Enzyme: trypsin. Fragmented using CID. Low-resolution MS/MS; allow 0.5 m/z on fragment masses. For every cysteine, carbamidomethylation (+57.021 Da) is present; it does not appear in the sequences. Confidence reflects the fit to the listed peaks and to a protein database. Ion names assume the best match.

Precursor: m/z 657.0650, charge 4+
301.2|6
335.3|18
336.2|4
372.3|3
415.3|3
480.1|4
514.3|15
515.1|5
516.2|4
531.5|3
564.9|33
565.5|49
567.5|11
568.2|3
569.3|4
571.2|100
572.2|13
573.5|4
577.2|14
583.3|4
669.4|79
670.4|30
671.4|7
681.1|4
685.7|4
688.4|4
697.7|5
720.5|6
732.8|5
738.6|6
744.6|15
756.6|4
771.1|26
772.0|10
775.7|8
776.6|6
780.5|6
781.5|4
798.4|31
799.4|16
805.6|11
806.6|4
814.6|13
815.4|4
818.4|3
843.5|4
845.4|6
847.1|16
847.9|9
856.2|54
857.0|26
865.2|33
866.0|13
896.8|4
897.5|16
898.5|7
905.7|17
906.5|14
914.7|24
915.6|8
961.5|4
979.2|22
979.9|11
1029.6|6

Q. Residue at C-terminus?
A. K = lysine.

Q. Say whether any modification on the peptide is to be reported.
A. Yes, the peptide is modified: oxidation on M12.

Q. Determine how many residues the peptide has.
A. Residues: 23.

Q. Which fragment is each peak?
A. {"335.3": "y(7)(2+)", "372.3": "y(4)", "514.3": "b(12)(3+)", "571.2": "y(16)(3+)", "577.2": "b(14)(3+)", "583.3": "b(9)(2+)", "669.4": "y(7)", "670.4": "y(7) isotope", "771.1": "b(12)(2+)", "780.5": "y(8)-H2O", "798.4": "y(8)", "805.6": "b(13)-H2O(2+)", "814.6": "b(13)(2+)", "847.1": "y(16)-H2O(2+)", "856.2": "y(16)(2+)", "865.2": "b(14)(2+)", "897.5": "y(9)", "898.5": "y(9) isotope", "914.7": "b(15)(2+)", "979.2": "b(16)(2+)"}

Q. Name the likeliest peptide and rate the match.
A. HYHFNDTLHLDM[Oxidation]STVEPSLAGPK (firm)

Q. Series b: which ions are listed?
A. b9, b12, b13, b14, b15 and b16.

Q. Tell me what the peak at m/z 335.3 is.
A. m/z 335.3 is assigned as y(7)(2+), that is, the last 7 residues (PSLAGPK), charge 2+.

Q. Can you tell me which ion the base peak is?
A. mz=571.2; ion=y(16)(3+); description=the last 16 residues (LHLDMSTVEPSLAGPK), charge 3+